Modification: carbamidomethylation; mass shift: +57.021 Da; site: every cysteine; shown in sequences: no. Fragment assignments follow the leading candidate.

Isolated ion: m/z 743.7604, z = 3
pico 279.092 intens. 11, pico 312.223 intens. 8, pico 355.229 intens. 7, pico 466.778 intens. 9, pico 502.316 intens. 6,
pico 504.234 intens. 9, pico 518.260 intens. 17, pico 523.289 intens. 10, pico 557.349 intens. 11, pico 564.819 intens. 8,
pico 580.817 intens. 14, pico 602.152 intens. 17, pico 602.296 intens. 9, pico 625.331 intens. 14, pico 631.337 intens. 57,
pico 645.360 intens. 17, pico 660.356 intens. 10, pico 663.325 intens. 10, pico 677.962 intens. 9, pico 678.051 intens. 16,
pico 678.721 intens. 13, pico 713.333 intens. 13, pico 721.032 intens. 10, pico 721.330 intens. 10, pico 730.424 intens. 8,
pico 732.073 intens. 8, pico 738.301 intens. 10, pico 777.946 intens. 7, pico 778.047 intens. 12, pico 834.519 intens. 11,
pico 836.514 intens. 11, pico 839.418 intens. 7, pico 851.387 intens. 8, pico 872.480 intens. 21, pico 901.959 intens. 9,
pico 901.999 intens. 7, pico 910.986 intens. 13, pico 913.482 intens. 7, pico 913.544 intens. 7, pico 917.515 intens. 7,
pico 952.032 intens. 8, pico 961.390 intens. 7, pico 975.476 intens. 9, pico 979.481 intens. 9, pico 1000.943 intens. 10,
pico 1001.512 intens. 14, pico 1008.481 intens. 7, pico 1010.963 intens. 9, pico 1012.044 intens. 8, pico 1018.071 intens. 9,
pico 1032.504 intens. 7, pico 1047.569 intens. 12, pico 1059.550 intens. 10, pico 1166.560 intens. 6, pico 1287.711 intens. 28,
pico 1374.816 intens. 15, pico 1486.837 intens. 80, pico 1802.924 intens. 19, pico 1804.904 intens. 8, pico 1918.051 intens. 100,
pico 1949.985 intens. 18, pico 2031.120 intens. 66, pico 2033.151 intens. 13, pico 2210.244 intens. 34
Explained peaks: 518.26 y4, 631.34 y5 +L, 872.48 y7 +QI, 1001.51 y8 +E, 910.99 y16++, 1918.05 y17 +P, 2031.12 y18 +L, 312.22 b3 +VVL, 834.52 b8, 902.00 y16-H2O++, 913.54 b9-H2O, 355.23 internal QIL
Candidates, best first:
1) VVLPTRPAPPTVEQILEDVR - 0.90
PTMs: none | Formula: C100H169N27O30 | Calculated monoisotopic mass: 2228.2529 Da | Mass error: +2.9 ppm | Share of listed intensity explained: 34% | Bond coverage: 8 of 19 | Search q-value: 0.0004 | Protein: UPF0449 protein C19orf25 homolog (Q9D7E4) | Location: 9-28 | Organism: Mus musculus | Precursor neutral mass: 2228.259 Da | Residues whose order the peaks leave open: T5-A8, P9-V12, Q14-I15, E17-R20

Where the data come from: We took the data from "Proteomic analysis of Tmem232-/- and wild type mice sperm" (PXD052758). In terms of species, the sample is from Mus musculus. Recorded for this sample: material: sperm from caudal epididymis; time: 8 weeks old; multiplexed genotypes: Tmem232 knockout and wild type. Digestion was done with trypsin. The measurements were made on timsTOF Pro. Fragment peaks have been charge-reduced to 1+ wherever their charge could be determined.